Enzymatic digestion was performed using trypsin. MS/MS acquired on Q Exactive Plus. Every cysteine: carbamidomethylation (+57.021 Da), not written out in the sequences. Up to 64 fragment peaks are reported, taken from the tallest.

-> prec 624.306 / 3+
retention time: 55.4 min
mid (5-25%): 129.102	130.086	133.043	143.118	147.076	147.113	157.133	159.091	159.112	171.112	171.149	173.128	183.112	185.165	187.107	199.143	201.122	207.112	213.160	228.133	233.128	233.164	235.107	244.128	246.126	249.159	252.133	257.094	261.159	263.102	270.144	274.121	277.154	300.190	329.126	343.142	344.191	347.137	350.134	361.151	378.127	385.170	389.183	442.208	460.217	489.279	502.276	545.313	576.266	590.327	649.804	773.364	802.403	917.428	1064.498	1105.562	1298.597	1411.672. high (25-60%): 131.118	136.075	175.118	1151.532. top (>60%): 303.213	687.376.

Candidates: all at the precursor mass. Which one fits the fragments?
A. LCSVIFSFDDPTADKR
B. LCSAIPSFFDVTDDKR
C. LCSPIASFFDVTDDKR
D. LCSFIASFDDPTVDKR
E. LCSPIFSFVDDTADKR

Best fit: A
Per candidate, the matched b and y ions number 17 for A, 4 for B, 4 for C, 4 for D and 6 for E.

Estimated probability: 99%
Peak identities: 687.376 (y(6)), 303.213 (y(2)), 175.118 (y(1)), 1151.532 (y(10)), 917.428 (y(8)), 207.112 (FS-28 internal), 187.107 (SV internal), 1298.597 (y(11)), 274.121 (b(2)), 344.191 (y(6)(2+)), 159.112 (SV-28 internal), 329.126 (CSV-18 internal), 802.403 (y(7)), 1064.498 (y(9)), 235.107 (FS internal), 347.137 (CSV internal), 244.128 (DK internal), 300.190 (SVI internal), 233.164 (IF-28 internal), 343.142 (b(3)-18), 649.804 (y(11)(2+)), 270.144 (PTA internal), 246.126 (a(2)), 576.266 (y(10)(2+)), 261.159 (IF internal), 590.327 (y(5)), 185.165 (VI-28 internal), 442.208 (b(4)-18), 361.151 (b(3)), 385.170 (DPTA internal), 378.127 (FDD internal), 350.134 (SFD internal), 252.133 (PTA-18 internal), 489.279 (y(4)), 213.160 (VI internal), 133.043 (immonium C(cam)), 263.102 (FD internal), 1411.672 (y(12)), 460.217 (b(4))